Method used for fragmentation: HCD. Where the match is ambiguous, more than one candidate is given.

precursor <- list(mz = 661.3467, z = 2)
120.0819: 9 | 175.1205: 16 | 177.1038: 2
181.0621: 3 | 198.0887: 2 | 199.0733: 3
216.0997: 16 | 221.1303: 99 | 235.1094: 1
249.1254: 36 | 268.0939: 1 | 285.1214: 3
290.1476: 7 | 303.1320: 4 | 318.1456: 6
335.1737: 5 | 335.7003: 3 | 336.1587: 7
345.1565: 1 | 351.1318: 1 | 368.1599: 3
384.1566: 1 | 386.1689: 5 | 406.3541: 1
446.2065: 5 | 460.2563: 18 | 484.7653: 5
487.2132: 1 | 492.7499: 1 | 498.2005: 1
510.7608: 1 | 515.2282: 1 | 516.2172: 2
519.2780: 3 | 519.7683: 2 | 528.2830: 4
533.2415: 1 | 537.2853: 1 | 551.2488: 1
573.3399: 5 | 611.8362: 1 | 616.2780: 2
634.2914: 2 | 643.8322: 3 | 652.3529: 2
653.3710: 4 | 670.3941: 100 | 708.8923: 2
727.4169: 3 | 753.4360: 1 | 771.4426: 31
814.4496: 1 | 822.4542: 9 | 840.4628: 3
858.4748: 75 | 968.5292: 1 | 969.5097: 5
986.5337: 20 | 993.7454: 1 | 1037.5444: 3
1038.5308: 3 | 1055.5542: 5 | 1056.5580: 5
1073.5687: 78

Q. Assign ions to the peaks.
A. y6 at 670.39 | a2 at 221.13 | y10 at 1073.57 | y8 at 858.47 | b2 at 249.13 | y7 at 771.44 | y9 at 986.53 | y4 at 460.26 | y1 at 175.12 | int SQ at 216.10 | immonium F at 120.08 | y2 at 290.15 | b3 at 336.16 | b3-H2O at 318.15 | y9-NH3 at 969.51 | y10-H2O iso1 at 1056.56 | y5 at 573.34 | y10-H2O at 1055.55 | y9-H2O++ at 484.77 | b4-H2O at 446.21 | int SQS at 303.13 | y10-H2O++ at 528.28 | y6-NH3 at 653.37 | y8-H2O at 840.46 | y6++ at 335.70 | int SQS-H2O at 285.12 | b6-H2O at 634.29 | int SQ-H2O at 198.09 | b5 at 551.25 | b5-H2O at 533.24 | y10++ at 537.29 | y7-H2O at 753.44 | y9-H2O at 968.53 | int FS at 235.11

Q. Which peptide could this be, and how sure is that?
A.
- TFSQSTPIGLDR (prob. 0.99)

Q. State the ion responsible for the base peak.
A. Identity of m/z 670.3941: y6 - the last 6 residues (PIGLDR), charge 1+.

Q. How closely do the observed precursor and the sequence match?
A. Theoretical m/z 661.3410; mass error +8.7 ppm.